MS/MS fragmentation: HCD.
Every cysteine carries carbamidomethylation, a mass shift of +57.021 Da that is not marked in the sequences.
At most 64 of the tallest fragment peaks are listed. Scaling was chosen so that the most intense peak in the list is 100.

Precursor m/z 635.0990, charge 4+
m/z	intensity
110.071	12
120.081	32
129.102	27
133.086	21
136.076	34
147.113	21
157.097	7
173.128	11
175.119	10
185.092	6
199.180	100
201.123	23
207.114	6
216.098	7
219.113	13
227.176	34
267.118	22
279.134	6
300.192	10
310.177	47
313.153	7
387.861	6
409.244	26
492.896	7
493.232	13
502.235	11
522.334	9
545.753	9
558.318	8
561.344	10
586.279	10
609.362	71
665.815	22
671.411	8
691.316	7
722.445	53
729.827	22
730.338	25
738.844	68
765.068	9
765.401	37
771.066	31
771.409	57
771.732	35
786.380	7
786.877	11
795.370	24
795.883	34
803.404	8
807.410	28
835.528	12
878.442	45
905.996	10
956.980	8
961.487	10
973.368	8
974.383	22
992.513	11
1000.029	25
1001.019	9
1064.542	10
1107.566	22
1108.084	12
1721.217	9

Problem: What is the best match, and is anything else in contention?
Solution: {"ILPSQSTDLHHSVGTELLSLVYK": "very high, 99%"}

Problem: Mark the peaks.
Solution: 110.071 imm H | 129.102 y1-H2O | 136.076 imm Y | 147.113 y1 | 199.180 a2 | 227.176 b2 | 300.192 int SLV | 310.177 y2 | 313.153 int PSQ | 409.244 y3 | 522.334 y4 | 609.362 y5 | 722.445 y6 | 771.066 y21+++ | 835.528 y7 | 905.996 y16++ | 1000.029 y18++ | 1107.566 y20++

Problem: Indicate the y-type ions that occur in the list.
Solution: y1, y2, y3, y4, y5, y6, y7, y16, y18, y20 and y21.